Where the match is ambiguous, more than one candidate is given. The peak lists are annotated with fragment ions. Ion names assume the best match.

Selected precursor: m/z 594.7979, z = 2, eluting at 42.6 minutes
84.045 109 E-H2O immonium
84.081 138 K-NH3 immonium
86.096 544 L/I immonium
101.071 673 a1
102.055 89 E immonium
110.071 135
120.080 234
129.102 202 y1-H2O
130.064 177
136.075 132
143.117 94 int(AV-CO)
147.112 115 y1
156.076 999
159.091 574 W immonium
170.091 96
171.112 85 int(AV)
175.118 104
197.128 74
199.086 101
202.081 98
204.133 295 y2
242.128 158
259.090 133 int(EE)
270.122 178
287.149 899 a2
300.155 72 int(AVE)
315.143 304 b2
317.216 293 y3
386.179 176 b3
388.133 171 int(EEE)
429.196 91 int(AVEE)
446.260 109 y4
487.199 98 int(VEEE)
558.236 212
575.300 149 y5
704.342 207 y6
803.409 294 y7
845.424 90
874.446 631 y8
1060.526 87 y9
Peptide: [Carbamidomethyl]-AWAVEEEIGK (confidence 0.80); another sequence or form (confidence 0.20)
Observed mass: 1187.581 Da

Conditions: This sample is of Phaeodactylum tricornutum origin. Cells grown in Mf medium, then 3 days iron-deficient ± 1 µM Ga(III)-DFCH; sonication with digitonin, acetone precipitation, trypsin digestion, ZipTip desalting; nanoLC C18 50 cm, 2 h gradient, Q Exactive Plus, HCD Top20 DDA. The sample: material: cells. Digestion enzyme: trypsin. Acquired on Q Exactive Plus.